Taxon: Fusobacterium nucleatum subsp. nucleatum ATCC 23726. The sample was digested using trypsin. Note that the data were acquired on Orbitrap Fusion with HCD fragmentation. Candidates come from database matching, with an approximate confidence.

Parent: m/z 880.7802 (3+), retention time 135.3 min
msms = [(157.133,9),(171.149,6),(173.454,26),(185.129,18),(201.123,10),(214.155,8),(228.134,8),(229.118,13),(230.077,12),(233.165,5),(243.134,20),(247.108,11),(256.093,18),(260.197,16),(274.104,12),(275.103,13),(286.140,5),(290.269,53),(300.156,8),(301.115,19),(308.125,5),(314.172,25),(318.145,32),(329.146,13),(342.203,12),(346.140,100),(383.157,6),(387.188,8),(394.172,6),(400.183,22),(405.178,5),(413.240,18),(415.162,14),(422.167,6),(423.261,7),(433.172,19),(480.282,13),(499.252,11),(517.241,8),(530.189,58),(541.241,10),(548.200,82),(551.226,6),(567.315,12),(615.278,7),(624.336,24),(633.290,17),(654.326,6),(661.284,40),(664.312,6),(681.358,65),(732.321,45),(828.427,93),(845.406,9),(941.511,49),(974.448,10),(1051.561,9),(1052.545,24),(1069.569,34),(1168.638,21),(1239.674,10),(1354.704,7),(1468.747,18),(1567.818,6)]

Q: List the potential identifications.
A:
1. [Gln->pyro-Glu]-QYASDIALEVVNDAVQIFGGSGYLK, near certain

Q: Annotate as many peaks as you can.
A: 260.197 -> y2 | 423.261 -> y3 | 480.282 -> y4 | 567.315 -> y5 | 624.336 -> y6 | 681.358 -> y7 | 828.427 -> y8 | 941.511 -> y9 | 1069.569 -> y10 | 1168.638 -> y11 | 1239.674 -> y12 | 1354.704 -> y13 | 1468.747 -> y14 | 1567.818 -> y15 | 275.103 -> b2 | 346.140 -> b3 | 433.172 -> b4 | 548.200 -> b5 | 661.284 -> b6 | 732.321 -> b7 | 845.406 -> b8 | 974.448 -> b9 | 1051.561 -> y10-H2O | 1052.545 -> y10-NH3 | 415.162 -> b4-H2O | 530.189 -> b5-H2O | 247.108 -> a2 | 318.145 -> a3 | 405.178 -> a4 | 633.290 -> a6 | 157.133 -> internal-IA-CO | 185.129 -> internal-IA | 201.123 -> internal-DI-CO | 228.134 -> internal-VQ | 229.118 -> internal-DI | 230.077 -> internal-ND | 243.134 -> internal-LE | 256.093 -> internal-ASD-H2O | 274.104 -> internal-ASD | 286.140 -> internal-DAV | 300.156 -> internal-DIA | 301.115 -> internal-NDA | 308.125 -> internal-SGY | 314.172 -> internal-ALE | 329.146 -> internal-VND | 342.203 -> internal-LEV | 387.188 -> internal-ASDI | 400.183 -> internal-VNDA | 413.240 -> internal-DIAL